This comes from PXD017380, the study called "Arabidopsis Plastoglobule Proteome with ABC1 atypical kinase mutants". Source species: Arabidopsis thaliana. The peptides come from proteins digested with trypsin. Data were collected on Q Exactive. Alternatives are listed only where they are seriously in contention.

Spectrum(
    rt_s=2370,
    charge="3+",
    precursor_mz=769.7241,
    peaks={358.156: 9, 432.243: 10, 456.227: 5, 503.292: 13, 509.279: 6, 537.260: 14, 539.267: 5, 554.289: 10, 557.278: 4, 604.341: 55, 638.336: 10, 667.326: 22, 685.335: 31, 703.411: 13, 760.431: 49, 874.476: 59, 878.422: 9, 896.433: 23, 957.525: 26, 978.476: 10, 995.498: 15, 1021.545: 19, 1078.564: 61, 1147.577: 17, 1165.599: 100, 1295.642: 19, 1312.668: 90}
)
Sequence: QTGAPVMPNVFSGFNGVTASVAR - very strong
Elemental formula: C101H159N29O31S; Mass error: +1.2 ppm; Bond coverage: 12 of 22
Peak labels:
503.292,y5
539.267,internal-PVMPN
554.289,b6
604.341,y6
638.336,internal-PVMPNV
667.326,b7-H2O
685.335,b7
703.411,y7
760.431,y8
874.476,y9
878.422,b9-H2O
896.433,b9
978.476,b10-NH3
995.498,b10
1021.545,y10
1078.564,y11
1165.599,y12
1295.642,y13-NH3
1312.668,y13